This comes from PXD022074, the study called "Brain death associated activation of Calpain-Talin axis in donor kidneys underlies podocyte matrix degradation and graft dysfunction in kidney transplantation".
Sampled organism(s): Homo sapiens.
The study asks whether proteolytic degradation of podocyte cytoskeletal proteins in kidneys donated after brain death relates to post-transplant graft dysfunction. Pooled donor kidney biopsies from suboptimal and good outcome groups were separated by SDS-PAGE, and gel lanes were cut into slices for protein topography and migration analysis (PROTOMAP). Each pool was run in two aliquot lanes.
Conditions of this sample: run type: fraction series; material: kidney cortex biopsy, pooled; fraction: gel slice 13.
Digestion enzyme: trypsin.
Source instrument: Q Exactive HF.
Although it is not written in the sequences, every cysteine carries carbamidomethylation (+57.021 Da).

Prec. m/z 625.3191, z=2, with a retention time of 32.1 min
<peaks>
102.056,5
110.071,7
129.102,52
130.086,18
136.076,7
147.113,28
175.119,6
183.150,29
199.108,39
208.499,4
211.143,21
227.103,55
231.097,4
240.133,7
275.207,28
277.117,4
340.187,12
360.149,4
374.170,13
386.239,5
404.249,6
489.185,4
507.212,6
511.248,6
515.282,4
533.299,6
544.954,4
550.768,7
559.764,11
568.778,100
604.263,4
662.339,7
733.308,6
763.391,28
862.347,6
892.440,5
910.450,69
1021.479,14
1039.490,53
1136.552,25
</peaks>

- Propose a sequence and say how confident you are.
  LPEFTEEEKK
ID confidence: 0.99

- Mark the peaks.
  102.056: imm E
129.102: y(1)-H2O
130.086: y(1)-NH3
147.113: y(1)
183.150: a(2)
199.108: internal PE-CO
211.143: b(2)
227.103: internal PE
231.097: internal TE
275.207: y(2)
277.117: internal EF
340.187: b(3)
374.170: internal PEF
386.239: y(3)-H2O
404.249: y(3)
489.185: internal TEEE
507.212: internal EFTE
511.248: y(8)-H2O(2+)
515.282: y(4)-H2O
533.299: y(4)
559.764: y(9)-H2O(2+)
568.778: y(9)(2+)
604.263: internal PEFTE
662.339: y(5)
733.308: internal PEFTEE
763.391: y(6)
892.440: y(7)-H2O
910.450: y(7)
1021.479: y(8)-H2O
1039.490: y(8)
1136.552: y(9)

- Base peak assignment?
  At m/z 568.778: y(9)(2+), corresponding to the last 9 residues (PEFTEEEKK), charge 2+.

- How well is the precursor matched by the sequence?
  Taking 625.3192 as the calculated m/z, the error equals -0.1 ppm.

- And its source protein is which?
  Cytosolic beta-glucosidase (GBA3, Q9H227), residues 286 to 295.